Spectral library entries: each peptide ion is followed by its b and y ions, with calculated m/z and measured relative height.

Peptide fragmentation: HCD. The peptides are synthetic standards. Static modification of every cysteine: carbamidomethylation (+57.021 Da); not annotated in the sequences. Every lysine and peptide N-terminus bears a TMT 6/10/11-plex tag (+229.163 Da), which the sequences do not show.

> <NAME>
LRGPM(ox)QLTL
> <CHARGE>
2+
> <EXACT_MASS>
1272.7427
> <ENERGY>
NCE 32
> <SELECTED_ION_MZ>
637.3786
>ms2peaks
	[132.10, 9%] = y_1
	[233.15, 76%] = y_2
	[327.22, 2%] = b_4(2+)
	[343.25, 16%] = b_1
	[346.23, 8%] = y_3
	[400.74, 23%] = b_5(2+)
	[464.77, 56%] = b_6(2+)
	[474.29, 2%] = y_4
	[499.36, 16%] = b_2
	[521.31, 100%] = b_7(2+)
	[556.38, 9%] = b_3
	[571.83, 98%] = b_8(2+)
	[718.38, 2%] = y_6
	[800.47, 2%] = b_5
	[928.52, 7%] = b_6
	[931.50, 3%] = y_8
	[1041.61, 7%] = b_7
$$$$

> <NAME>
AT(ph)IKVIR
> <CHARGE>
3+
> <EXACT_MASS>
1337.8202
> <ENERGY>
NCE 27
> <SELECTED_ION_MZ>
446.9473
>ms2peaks
	[175.12, 46%] = y_1
	[288.20, 22%] = y_2
	[301.21, 3%] = b_1
	[372.77, 15%] = y_4(2+)
	[387.27, 12%] = y_3
	[429.31, 100%] = y_5(2+)
	[476.79, 26%] = b_4(2+)
	[482.22, 12%] = b_2
	[526.32, 46%] = b_5(2+)
	[582.86, 42%] = b_6(2+)
$$$$

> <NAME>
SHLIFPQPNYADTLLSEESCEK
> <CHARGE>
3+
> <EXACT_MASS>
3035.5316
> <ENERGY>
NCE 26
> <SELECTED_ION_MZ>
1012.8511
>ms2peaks
	[376.28, 23%] = y_1
	[414.25, 5%] = b_5(2+)
	[505.32, 9%] = y_2
	[526.81, 14%] = b_7(2+)
	[567.35, 14%] = b_3
	[632.36, 14%] = b_9(2+)
	[665.35, 23%] = y_3
	[680.43, 45%] = b_4
	[713.89, 18%] = b_10(2+)
	[749.41, 23%] = b_11(2+)
	[752.38, 41%] = y_4
	[806.92, 32%] = b_12(2+)
	[827.50, 64%] = b_5
	[857.44, 55%] = b_13(2+)
	[881.42, 36%] = y_5
	[913.99, 45%] = b_14(2+)
	[970.53, 41%] = b_15(2+)
	[992.97, 23%] = y_15(2+)
	[1010.47, 27%] = y_6
	[1014.04, 100%] = b_16(2+)
	[1052.61, 45%] = b_7
	[1078.56, 5%] = b_17(2+)
	[1097.50, 86%] = y_7
	[1105.53, 9%] = y_17(2+)
	[1143.09, 9%] = b_18(2+)
	[1179.06, 9%] = y_18(2+)
	[1210.58, 41%] = y_8
	[1323.67, 5%] = y_9
	[1424.71, 5%] = y_10
	[1539.74, 5%] = y_11
$$$$